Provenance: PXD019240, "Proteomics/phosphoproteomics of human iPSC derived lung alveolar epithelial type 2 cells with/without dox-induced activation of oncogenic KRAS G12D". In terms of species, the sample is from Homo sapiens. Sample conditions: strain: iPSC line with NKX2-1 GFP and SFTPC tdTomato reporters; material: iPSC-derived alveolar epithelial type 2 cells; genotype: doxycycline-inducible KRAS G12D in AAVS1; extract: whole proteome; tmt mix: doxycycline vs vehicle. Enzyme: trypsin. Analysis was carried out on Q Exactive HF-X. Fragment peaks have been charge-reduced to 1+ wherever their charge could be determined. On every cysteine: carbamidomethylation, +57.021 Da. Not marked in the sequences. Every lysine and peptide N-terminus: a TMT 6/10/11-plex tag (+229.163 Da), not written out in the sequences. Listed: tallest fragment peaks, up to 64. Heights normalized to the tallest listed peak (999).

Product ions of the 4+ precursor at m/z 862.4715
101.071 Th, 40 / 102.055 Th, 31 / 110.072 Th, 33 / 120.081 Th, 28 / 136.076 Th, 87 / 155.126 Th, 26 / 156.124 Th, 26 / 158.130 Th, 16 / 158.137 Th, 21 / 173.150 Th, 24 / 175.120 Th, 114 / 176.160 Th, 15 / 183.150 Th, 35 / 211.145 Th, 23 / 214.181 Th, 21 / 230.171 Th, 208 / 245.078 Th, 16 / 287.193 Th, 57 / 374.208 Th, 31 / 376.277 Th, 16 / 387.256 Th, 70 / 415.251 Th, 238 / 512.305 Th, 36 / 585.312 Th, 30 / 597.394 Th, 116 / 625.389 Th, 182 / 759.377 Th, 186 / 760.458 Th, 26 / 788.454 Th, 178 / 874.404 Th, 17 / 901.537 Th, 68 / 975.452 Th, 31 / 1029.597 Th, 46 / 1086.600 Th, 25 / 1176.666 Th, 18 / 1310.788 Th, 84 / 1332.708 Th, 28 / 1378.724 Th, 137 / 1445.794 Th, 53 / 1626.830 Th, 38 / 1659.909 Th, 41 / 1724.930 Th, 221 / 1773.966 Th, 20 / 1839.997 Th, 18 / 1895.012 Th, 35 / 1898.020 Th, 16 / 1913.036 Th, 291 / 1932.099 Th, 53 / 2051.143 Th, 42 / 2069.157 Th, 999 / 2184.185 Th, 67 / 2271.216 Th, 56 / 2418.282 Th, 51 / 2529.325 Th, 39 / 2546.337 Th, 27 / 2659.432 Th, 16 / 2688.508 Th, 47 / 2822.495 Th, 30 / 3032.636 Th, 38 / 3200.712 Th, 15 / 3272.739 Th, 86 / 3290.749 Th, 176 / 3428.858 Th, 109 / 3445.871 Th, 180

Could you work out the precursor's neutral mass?
The neutral mass is 3445.857 Da, from (m/z − 1.00728) × 4.

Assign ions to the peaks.
y1 = 175.120, y5 = 585.312, y7 = 759.377, y8 = 874.404, y9 = 975.452, y10 = 1332.708, y11 = 1445.794, y13 = 1932.099, y14 = 2069.157, y15 = 2184.185, y16 = 2271.216, y17 = 2418.282, y18 = 2546.337, y19 = 2659.432, y20 = 2822.495, y22 = 3032.636, b1 = 287.193, b2 = 415.251, b3 = 512.305, b4 = 625.389, b5 = 788.454, b6 = 901.537, b7 = 1029.597, b8 = 1176.666, b10 = 1378.724, b17 = 2688.508, b23 = 3272.739, y14-H2O = 2051.143, y18-NH3 = 2529.325, a2 = 387.256, a4 = 597.394, a5 = 760.458, int. PI-CO = 183.150, int. PI = 211.145, int. PIY = 374.208, imm. Q = 101.071, imm. E = 102.055, imm. H = 110.072, imm. F = 120.081, imm. Y = 136.076, tag ion = 230.171

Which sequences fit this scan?
GQPIYIQFSN[+0.9840]HKELKTDSSPNQAR [very high]

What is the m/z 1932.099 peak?
Ion y13 is the peak at m/z 1932.099: the last 13 residues (KELKTDSSPNQAR), charge 1+.